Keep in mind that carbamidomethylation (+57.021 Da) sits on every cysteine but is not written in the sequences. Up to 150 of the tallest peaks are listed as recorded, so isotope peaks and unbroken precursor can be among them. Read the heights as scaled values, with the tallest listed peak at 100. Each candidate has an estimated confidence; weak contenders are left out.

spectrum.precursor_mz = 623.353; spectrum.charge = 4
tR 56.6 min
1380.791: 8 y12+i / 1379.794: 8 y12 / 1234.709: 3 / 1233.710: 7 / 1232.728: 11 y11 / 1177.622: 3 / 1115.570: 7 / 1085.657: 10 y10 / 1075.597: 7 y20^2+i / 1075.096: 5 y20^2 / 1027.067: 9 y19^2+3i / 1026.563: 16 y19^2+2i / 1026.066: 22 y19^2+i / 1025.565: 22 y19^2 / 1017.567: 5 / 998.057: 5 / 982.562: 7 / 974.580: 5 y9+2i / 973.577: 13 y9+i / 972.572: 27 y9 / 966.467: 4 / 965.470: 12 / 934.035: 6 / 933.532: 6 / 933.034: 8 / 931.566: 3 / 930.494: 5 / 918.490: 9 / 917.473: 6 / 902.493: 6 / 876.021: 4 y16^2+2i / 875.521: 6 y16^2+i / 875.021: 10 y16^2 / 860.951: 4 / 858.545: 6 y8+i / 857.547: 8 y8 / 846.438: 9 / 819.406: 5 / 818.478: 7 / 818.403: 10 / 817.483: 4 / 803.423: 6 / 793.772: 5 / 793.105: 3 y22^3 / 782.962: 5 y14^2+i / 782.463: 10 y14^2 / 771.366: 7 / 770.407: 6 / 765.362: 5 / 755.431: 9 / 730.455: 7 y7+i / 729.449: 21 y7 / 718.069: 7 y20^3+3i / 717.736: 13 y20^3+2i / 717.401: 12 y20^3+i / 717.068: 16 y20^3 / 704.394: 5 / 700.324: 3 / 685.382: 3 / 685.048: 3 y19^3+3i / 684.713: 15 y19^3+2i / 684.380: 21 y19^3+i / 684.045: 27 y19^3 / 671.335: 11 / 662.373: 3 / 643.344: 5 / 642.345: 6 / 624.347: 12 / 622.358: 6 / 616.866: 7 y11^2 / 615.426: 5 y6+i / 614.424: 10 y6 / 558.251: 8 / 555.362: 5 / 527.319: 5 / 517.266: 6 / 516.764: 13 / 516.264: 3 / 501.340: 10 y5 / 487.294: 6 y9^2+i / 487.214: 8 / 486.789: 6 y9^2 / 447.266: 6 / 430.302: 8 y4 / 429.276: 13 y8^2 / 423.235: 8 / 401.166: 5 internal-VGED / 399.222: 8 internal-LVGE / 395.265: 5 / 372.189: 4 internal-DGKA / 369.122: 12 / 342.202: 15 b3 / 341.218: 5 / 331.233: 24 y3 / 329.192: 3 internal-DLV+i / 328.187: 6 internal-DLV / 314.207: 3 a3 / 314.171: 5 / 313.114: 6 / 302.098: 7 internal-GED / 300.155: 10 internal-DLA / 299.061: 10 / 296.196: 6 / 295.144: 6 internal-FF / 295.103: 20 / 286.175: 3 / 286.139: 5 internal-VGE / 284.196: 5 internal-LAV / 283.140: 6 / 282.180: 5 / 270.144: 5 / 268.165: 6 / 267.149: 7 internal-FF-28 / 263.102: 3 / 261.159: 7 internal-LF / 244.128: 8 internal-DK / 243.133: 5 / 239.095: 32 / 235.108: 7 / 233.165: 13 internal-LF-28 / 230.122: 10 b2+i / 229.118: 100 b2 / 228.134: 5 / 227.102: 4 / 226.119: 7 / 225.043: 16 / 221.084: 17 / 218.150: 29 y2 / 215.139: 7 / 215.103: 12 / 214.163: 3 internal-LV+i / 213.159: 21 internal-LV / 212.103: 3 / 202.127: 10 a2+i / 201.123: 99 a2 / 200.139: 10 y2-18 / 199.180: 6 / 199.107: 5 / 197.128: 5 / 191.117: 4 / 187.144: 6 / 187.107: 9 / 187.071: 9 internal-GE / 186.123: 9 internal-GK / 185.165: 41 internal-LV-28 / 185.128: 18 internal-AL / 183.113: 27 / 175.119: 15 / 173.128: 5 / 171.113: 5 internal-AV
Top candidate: IDLVGEDGKALFFIDKDLAVLAK (0.99)
Theoretical neutral mass: 2489.3781 Da | Matched intensity: 61% | Cleavages seen: 17 of 22 | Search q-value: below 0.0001 | Protein match: Ferritin (ftnA, B6EGR6) | Protein's organism: Aliivibrio salmonicida | Neutral mass: 2489.383 Da | Residues whose order the peaks leave open: G5-D7, G8-K9, A10-L11, A22-K23

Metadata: Material from Aliivibrio salmonicida LFI1238 was analysed. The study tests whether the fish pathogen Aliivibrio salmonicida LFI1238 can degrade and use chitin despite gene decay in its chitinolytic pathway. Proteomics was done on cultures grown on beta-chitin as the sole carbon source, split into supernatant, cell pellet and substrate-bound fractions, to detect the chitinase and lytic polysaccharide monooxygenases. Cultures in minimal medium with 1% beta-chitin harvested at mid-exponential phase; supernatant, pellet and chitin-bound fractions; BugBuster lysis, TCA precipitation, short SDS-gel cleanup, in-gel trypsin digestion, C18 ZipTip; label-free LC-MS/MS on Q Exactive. Sample conditions: strain: LFI1238; medium: minimal medium with 1% beta-chitin as sole carbon source; time: mid-exponential phase. The peptides come from proteins digested with trypsin. Spectra were recorded on Q Exactive using HCD fragmentation.